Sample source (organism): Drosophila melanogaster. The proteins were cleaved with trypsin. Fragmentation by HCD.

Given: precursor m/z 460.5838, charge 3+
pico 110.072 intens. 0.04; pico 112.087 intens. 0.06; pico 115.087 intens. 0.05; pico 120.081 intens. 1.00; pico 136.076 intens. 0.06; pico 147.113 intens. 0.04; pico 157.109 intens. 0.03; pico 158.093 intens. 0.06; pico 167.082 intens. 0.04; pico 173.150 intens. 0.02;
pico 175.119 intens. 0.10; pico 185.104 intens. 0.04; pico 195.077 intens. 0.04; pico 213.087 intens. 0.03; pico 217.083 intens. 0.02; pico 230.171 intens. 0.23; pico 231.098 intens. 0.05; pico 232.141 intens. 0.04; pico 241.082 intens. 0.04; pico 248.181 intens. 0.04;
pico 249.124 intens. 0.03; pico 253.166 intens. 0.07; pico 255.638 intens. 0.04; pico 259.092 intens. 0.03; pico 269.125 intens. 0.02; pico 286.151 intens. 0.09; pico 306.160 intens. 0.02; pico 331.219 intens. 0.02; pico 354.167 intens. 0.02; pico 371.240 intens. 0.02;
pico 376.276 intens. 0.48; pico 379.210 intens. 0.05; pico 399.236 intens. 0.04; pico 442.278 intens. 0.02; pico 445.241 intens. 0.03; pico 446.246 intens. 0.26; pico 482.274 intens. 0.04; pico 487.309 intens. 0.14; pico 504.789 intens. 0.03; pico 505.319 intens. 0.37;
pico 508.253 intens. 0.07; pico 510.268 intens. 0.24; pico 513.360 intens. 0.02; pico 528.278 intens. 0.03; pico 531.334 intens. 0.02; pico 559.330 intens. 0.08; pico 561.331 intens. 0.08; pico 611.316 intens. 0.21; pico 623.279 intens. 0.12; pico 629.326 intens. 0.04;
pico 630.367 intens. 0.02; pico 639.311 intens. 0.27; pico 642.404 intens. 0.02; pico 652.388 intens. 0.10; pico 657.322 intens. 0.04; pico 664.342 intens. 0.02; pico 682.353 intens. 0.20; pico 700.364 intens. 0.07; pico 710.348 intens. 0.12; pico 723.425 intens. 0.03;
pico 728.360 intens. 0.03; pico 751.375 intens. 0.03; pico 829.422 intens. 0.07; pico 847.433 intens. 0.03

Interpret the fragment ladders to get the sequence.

Precursor: m/z 460.5838; charge: 3+; neutral mass: 1378.730 Da.

y ladder from the C-terminus, baseline water + proton = 19.018:
y1 376.276: +357.258 = K(+229.16)
y2 505.319: +129.043 = E
y3 652.388: +147.069 = F
y4 723.425: +71.037 = A
The last y ion falls 656.31 short of MH+, which corresponds to a stretch that the mass alone does not identify

In the b series, reading runs from the N-terminus and begins at a proton (1.007):
b2 259.092: +258.085 = a gap consistent with E + E
b4 528.278: +269.186 = tentatively L/I + R, order unknown
b5 657.322: +129.044 = E
b6 728.360: +71.038 = A
Interval from the last b ion to the full peptide (MH+ less H2O): 633.37 = a stretch that the mass alone does not identify

So far the sequence reads <gap 258.085><gap 269.186>EAFEK[TMT6plex], with masses in place of the unread parts.

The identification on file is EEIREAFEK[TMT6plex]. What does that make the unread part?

258.085 Da is EE, whose residues add up to 258.085.
269.186 Da is IR, whose residues add up to 269.185.
The whole peptide comes to 1378.730 Da, against 1378.730 measured.

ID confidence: 99%
Peak labels: {"120.081": "F immonium", "376.276": "y1", "505.319": "y2", "639.311": "b5-H2O", "510.268": "b4-H2O", "230.171": "tag ion", "487.309": "y2-H2O", "710.348": "b6-H2O", "652.388": "y3", "286.151": "internal-RE", "561.331": "y7++", "253.166": "y2++", "700.364": "a6", "112.087": "R-NH3 immonium", "231.098": "a2", "241.082": "b2-H2O", "657.322": "b5", "399.236": "internal-EIR", "629.326": "a5", "255.638": "b4-H2O++", "504.789": "y6++", "528.278": "b4", "723.425": "y4", "728.360": "b6", "259.092": "b2", "354.167": "b3-H2O"}